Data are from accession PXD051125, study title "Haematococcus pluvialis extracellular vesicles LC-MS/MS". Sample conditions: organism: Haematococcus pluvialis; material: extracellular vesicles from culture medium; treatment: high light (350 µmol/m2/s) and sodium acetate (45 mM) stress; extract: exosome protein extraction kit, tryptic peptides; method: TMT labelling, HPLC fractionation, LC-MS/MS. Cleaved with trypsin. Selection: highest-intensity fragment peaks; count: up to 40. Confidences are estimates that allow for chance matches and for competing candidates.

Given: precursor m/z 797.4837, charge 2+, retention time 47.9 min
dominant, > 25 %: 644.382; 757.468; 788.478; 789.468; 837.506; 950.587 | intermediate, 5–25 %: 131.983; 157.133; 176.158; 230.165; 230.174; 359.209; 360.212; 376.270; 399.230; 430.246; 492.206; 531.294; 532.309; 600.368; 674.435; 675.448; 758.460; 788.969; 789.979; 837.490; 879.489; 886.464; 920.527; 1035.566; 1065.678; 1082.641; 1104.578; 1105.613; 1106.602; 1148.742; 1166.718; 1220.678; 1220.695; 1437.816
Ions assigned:
359.21,b1
376.27,y1
430.25,b2
531.29,b3
644.38,b4
674.44,y4
757.47,b5
788.48,p-H2O++
788.97,p-NH3++
837.51,y5
920.53,b6
950.59,y6
1105.61,b8
Candidates: {"(tmt)-EATLLYNALK(tmt)": "almost certain, 99%"}
PTMs: a TMT 6/10/11-plex tag on the N-terminus and a TMT 6/10/11-plex tag on K10 | Molecular formula: C68[13C]8H126N14[15N]2O20 | Calculated monoisotopic mass: 1592.9543 Da | Bonds covered: 8 of 9 | Observed mass: 1592.953 Da | Residues whose order the peaks leave open: N7-A8